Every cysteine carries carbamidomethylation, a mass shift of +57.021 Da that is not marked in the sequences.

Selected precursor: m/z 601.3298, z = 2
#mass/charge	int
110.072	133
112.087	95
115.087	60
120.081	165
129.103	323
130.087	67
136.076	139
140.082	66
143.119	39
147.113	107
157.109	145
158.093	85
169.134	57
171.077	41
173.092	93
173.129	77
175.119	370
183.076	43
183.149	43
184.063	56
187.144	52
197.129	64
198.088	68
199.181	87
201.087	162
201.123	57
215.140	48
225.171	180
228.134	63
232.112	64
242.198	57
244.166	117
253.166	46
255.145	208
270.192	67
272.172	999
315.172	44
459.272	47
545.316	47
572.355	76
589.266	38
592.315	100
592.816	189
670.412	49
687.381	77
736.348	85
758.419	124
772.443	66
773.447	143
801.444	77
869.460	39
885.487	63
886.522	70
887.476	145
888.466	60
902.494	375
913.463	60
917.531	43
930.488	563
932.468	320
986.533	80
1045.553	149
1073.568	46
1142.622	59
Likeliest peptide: RLPVFGMEPR, probability 0.99
Molecular formula: C54H88N16O13S
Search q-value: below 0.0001
Protein match: CCN family member 1 (CCN1, O00622)
Measured neutral mass: 1200.645 Da
Annotation: R-NH3 immonium at 112.09, F immonium at 120.08, y_1-H2O at 157.11, y_1-NH3 at 158.09, PV-CO internal at 169.13, y_1 at 175.12, PV internal at 197.13, a_2 at 242.20, b_2-NH3 at 253.17, y_2-NH3 at 255.15, b_2 at 270.19, y_2 at 272.17, precursor-NH3++ at 592.82, b_6 at 670.41, y_6 at 736.35, a_7 at 773.45, b_7 at 801.44, a_8 at 902.49, b_8-NH3 at 913.46, b_8 at 930.49, y_8 at 932.47, y_9 at 1045.55

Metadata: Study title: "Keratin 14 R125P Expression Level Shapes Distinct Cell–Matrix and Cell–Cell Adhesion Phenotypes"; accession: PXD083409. In terms of species, the sample is from Homo sapiens. Sample conditions: material: integrin adhesion complexes from keratinocytes; time: 72 h culture; extract: DTBP-crosslinked integrin adhesion complex isolation, in-gel trypsin digestion. The protease used was trypsin. The spectra were recorded on Q Exactive HF.